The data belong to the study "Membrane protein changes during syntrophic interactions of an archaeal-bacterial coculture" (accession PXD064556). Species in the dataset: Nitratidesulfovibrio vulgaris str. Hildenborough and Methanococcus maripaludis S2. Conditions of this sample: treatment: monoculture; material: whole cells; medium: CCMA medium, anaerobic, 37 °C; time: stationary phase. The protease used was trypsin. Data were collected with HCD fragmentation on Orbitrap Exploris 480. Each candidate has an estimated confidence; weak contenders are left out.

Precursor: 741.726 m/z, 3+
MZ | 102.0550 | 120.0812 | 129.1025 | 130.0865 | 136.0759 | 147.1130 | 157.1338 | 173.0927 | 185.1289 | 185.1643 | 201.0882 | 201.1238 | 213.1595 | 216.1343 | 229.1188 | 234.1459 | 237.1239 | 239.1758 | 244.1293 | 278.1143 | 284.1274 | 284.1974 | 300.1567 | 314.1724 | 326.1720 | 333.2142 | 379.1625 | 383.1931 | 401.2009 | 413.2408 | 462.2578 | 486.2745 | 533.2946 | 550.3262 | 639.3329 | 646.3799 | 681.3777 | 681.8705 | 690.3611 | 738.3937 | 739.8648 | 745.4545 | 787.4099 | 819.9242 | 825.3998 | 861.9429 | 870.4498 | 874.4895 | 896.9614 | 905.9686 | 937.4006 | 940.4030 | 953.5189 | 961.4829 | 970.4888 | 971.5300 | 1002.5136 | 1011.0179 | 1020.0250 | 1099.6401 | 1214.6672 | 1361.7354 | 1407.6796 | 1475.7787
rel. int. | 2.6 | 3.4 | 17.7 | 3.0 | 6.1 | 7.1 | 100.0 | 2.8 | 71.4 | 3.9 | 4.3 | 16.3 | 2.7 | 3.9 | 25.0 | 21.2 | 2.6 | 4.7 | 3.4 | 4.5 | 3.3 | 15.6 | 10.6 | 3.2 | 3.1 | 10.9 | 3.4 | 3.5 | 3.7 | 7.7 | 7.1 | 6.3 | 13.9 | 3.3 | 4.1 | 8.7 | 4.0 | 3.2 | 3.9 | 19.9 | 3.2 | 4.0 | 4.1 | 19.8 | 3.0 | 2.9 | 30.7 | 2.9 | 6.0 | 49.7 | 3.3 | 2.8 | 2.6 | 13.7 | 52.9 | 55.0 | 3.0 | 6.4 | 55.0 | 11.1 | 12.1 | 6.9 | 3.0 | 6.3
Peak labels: 147.11 y1 | 234.15 y2 | 333.21 y3 | 462.26 y4 | 533.29 y5 | 646.38 y6 | 745.45 y7 | 874.49 y8 | 486.27 y9^2+ | 1099.64 y10 | 550.33 y10^2+ | 1214.67 y11 | 1361.74 y12 | 681.38 y12^2+ | 1475.78 y13 | 738.39 y13^2+ | 819.92 y14^2+ | 870.45 y15^2+ | 905.97 y16^2+ | 970.49 y17^2+ | 1020.03 y18^2+ | 185.13 b2 | 284.20 b3 | 413.24 b4 | 739.86 b13^2+ | 129.10 y1-18 | 130.09 y1-17 | 216.13 y2-18 | 861.94 y15-17^2+ | 896.96 y16-18^2+ | 961.48 y17-18^2+ | 1011.02 y18-18^2+ | 157.13 a2 | 173.09 internal AT | 185.16 internal IV-28 | 201.09 internal EA | 201.12 internal VE-28 | 213.16 internal IV | 229.12 internal VE | 244.13 internal DK | 278.11 internal YN | 300.16 internal VEA | 314.17 internal IAE | 326.17 internal PEV | 379.16 internal TYN | 639.33 internal PEVIAE | 102.06 E immonium | 120.08 F immonium | 136.08 Y immonium
ID: AIVEATYNFDKPEVIAEVSK
Confidence: confident, 99%
PTMs: none | Intensity explained: 87% | From protein: Pyridoxal 5'-phosphate synthase subunit PdxS (pdxS, Q6M115) | Location: 255-274 | Taxon: Methanococcus maripaludis | Observed mass: 2222.156 Da | Residues the ladder does not order: A1-I2